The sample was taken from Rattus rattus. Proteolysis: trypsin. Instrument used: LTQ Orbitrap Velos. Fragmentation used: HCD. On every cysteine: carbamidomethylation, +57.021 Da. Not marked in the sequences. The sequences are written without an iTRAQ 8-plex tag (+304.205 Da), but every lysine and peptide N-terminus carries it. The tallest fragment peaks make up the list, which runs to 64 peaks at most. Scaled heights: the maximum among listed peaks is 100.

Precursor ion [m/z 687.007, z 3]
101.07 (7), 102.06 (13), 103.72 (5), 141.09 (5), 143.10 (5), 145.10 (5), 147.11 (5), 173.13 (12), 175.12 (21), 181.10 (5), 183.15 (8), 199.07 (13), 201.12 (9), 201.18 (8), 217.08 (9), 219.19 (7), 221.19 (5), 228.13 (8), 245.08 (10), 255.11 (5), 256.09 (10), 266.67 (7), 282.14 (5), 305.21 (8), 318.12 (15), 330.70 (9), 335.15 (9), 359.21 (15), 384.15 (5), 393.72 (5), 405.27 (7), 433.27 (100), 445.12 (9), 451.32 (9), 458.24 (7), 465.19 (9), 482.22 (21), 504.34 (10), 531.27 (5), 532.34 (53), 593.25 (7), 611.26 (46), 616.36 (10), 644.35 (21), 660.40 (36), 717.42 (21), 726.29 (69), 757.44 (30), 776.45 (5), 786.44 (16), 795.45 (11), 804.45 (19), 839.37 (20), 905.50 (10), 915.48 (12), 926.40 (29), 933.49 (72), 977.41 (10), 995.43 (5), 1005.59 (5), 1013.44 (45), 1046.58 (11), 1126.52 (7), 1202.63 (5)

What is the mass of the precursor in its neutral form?
It comes to 2057.999 Da, via (m/z − 1.00728) × 3.

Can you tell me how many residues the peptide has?
15 residues long.

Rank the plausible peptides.
QVQGSEISSIDEFCR [99%]

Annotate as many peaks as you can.
175.12 [y1], 335.15 [y2], 482.22 [y3], 611.26 [y4], 726.29 [y5], 839.37 [y6], 926.40 [y7], 1013.44 [y8], 1126.52 [y9], 433.27 [b1], 532.34 [b2], 660.40 [b3], 717.42 [b4], 804.45 [b5], 933.49 [b6], 1046.58 [b7], 318.12 [y2-NH3], 465.19 [y3-NH3], 593.25 [y4-H2O], 995.43 [y8-H2O], 786.44 [b5-H2O], 915.48 [b6-H2O], 1202.63 [b9-H2O], 405.27 [a1], 504.34 [a2], 776.45 [a5], 905.50 [a6], 173.13 [internal IS-CO], 199.07 [internal SE-H2O], 201.12 [internal IS], 217.08 [internal SE], 228.13 [internal VQ], 245.08 [internal DE], 101.07 [immonium Q], 102.06 [immonium E], 305.21 [tag ion]

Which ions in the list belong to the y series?
y1, y2, y3, y4, y5, y6, y7, y8 and y9.

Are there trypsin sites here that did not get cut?
None present.

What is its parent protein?
Vacuolar protein sorting-associated protein 28 homolog (Vps28, B5DEN9, Rattus norvegicus), residues 90 to 104; it is shared, with other genes numbering 1.